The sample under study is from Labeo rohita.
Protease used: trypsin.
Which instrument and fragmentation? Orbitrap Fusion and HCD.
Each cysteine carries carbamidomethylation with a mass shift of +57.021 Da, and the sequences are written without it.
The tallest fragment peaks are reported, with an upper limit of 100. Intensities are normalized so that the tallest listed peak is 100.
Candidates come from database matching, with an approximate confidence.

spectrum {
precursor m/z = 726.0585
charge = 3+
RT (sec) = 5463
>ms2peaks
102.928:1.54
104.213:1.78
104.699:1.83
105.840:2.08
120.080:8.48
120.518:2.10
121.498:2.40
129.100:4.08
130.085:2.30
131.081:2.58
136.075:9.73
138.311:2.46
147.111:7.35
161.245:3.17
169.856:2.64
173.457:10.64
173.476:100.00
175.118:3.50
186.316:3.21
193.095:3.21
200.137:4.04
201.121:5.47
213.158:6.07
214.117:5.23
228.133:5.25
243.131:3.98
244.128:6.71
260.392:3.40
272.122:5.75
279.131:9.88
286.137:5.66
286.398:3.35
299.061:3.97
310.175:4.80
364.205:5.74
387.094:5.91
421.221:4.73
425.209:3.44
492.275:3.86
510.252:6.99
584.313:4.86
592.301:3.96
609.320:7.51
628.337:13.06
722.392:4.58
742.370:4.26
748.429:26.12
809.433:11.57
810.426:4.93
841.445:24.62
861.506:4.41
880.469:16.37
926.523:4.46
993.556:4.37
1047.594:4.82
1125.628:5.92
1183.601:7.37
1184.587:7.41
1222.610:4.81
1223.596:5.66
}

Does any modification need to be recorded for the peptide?
No, none to report.

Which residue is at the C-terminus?
K (lysine).

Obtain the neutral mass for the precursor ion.
By the relation M = (m/z − 1.00728) × 3, M is 2175.154 Da.

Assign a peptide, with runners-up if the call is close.
1) SSRPTVVNINDLASLVEAYK (0.99)

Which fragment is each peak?
841.445 is b8 | 880.469 is y8 | 628.337 is b6 | 809.433 is y7 | 136.075 is Imm-Y | 609.320 is y5 | 1183.601 is b11 | 147.111 is y1 | 510.252 is y4 | 364.205 is b7 2+ | 1222.610 is y11 | 310.175 is y2 | 421.221 is b8 2+ | 993.556 is y9 | 129.100 is y1-H2O | 592.301 is b11 2+ | 130.085 is y1-NH3

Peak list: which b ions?
b6, b7, b8 and b11.

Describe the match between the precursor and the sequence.
+0.1 ppm, based on a calculated m/z of 726.0585.

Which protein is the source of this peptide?
Acyl-coenzyme A oxidase (H4Q32_011987, A0ABQ8MKT5), residues 467 to 486.

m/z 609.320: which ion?
It is y5 at m/z 609.320: the last 5 residues (VEAYK), charge 1+.